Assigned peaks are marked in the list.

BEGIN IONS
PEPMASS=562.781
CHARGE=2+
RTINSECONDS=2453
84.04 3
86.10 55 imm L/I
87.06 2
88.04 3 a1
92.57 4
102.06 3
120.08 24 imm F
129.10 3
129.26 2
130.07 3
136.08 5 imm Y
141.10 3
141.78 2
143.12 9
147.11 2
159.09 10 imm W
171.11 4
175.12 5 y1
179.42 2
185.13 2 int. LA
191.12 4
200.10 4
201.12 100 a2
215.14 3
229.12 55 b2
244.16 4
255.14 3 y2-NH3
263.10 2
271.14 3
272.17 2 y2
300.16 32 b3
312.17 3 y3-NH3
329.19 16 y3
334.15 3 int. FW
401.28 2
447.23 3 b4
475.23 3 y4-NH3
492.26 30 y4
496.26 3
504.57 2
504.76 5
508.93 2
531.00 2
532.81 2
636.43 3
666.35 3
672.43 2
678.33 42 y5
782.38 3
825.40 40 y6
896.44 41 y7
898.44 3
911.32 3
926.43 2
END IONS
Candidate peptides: {"DLAFWYGPR": 0.99}
Mods: none; Formula: C55H73N13O13; Calculated mass: 1123.5451 Da; Explained intensity: 83%; Protein: Heme oxygenase 1 (HMOX1, P09601); Organism: Homo sapiens

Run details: organism=Homo sapiens. Sample conditions: run type: fraction series; strain: Hep3B; material: cells; health: hepatocellular carcinoma; method: Q Exactive, data-dependent LC-MS/MS; fraction: fraction 12. Tandem mass spectra were obtained by HCD.